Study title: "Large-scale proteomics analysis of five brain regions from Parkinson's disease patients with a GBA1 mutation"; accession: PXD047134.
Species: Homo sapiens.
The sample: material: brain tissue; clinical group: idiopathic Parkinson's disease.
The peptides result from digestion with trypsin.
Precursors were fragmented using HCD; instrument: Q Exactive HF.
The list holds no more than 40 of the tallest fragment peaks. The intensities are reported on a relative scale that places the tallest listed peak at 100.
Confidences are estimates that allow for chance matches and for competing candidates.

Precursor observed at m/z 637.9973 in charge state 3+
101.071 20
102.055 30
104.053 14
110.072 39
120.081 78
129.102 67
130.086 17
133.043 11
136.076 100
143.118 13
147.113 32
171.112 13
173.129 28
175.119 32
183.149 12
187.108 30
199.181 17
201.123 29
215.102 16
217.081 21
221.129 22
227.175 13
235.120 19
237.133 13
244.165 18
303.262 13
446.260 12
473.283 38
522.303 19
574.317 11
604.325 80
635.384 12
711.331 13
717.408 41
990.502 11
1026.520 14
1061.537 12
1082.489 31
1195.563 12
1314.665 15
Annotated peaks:
y1 +R	175.119
y4 +LNA	473.283
y5 +M	604.325
y6 +L	717.408
b2 +LS	201.123
b10	1082.489
b11 +L	1195.563
a2	173.129
internal LL-CO	199.181
internal TD	217.081
internal LL	227.175
internal PH	235.120
imm. M	104.053
imm. H	110.072
imm. Y	136.076
Peptide: LSYPHPGTDNLLMLNAR, probability 90%
Modified residues: none | Chemical formula: C84H134N24O25S | Error: +1.5 ppm | Matched intensity: 50% | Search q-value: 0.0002 | Measured neutral mass: 1910.970 Da | Residues the ladder does not order: L1-S2, Y3-N10, L14-A16